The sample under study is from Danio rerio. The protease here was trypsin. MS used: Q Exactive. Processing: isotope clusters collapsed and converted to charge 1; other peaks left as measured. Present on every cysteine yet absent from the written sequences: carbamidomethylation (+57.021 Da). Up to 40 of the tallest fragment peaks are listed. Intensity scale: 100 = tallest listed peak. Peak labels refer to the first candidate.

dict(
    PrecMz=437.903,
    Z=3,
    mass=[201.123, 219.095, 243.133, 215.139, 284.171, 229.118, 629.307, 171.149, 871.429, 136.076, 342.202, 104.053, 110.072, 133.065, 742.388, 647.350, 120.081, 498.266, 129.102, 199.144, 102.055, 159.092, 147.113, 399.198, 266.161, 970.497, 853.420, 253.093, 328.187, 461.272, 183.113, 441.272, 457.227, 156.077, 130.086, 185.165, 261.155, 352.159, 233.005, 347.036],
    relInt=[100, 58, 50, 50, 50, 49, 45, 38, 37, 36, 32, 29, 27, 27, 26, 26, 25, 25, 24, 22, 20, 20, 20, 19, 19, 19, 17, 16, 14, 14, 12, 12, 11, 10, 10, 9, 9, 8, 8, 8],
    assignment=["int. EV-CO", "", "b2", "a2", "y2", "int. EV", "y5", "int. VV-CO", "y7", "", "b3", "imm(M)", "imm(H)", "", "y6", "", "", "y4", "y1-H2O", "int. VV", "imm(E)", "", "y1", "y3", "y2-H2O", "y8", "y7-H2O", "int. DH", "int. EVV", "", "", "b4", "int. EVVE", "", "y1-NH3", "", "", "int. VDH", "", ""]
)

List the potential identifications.
IEVVEIMVDHK, probability 99%

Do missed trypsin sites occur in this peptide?
Zero.

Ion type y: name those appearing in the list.
y1, y2, y3, y4, y5, y6, y7 and y8.

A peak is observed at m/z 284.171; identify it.
The ion y2 accounts for m/z 284.171: the last 2 residues (HK), charge 1+.

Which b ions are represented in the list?
b2, b3 and b4.